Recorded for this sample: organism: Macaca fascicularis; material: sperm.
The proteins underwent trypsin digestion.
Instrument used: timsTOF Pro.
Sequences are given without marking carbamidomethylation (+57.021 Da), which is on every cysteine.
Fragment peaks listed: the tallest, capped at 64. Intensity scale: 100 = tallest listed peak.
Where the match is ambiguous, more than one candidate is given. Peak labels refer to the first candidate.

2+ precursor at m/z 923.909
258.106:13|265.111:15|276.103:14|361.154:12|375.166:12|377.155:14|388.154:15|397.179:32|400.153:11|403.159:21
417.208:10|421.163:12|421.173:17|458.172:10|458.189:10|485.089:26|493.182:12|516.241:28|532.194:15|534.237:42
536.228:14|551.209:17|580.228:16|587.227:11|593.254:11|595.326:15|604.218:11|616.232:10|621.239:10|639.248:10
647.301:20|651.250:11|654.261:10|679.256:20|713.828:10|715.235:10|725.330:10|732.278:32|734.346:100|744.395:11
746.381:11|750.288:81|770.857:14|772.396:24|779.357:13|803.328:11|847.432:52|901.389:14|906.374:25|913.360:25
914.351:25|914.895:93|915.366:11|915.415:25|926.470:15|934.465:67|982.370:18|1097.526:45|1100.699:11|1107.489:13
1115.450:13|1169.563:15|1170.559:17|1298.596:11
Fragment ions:
397.18  y4
534.24  y5
734.35  y7
847.43  y8
934.47  y9
1097.53  y10
713.83  y13^2+
421.16  b3
679.26  b5
750.29  b6
403.16  b3-18
532.19  b4-18
732.28  b6-18
982.37  b8-18
914.90  parent-18^2+
258.11  internal QE
Possible identities:
1) EYQEEAYSISLHPSGH (prob. 99%)
Mods: none; Calculated mass: 1845.8170 Da; Explained intensity: 48%; Bonds covered: 8 of 15; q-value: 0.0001; Order not fixed by the main ion series: E1-Q3, S10-L11, P13-H16